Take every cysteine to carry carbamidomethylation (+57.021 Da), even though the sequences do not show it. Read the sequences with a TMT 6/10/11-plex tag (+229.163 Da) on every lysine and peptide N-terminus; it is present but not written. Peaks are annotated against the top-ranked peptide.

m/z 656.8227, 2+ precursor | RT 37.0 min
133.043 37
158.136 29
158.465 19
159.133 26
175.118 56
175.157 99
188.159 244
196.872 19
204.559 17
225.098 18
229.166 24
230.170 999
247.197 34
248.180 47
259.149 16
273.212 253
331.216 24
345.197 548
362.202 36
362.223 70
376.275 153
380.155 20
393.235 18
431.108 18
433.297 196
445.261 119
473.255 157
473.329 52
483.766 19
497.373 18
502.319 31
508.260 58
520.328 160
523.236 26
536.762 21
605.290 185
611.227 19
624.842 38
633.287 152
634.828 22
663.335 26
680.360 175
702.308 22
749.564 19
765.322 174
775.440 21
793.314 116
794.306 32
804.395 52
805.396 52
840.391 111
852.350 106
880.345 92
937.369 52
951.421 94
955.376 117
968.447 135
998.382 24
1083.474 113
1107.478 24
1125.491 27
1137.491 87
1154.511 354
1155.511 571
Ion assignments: 376.275 y1+ +K, 433.297 y2+ +G, 520.328 y3+ +S, 680.360 y4+ +C, 840.391 y5+ +C, 968.447 y6+ +Q, 345.197 b1+ +D, 473.255 b2+ +Q, 633.287 b3+ +C, 793.314 b4+ +C, 880.345 b5+ +S, 937.369 b6+ +G, 502.319 y3-H2O+, 663.335 y4-NH3+, 951.421 y6-NH3+, 445.261 a2+, 605.290 a3+, 765.322 a4+, 852.350 a5+, 133.043 C(cam) immonium, 230.170 whole tag
Call: DQCCSGK
Assignment confidence: 0.99
Mods: only the fixed ones
Chemical formula: C46[13C]8H91N13[15N]2O18S2
Share of listed intensity explained: 57%
Backbone bonds with an ion: 6 of 6
Protein match: Oxysterol-binding protein 1 (OSBP, P22059)
Location: 341-347
Taxon: Homo sapiens
Stretches of unproven order: none

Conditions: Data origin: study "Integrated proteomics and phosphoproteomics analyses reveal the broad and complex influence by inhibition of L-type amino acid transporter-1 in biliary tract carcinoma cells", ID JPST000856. The sample was sourced from Homo sapiens. Conditions of this sample: strain: KKU-213; material: biliary tract cancer cells; extract: whole proteome. Proteins were digested with trypsin. MS used: Q Exactive.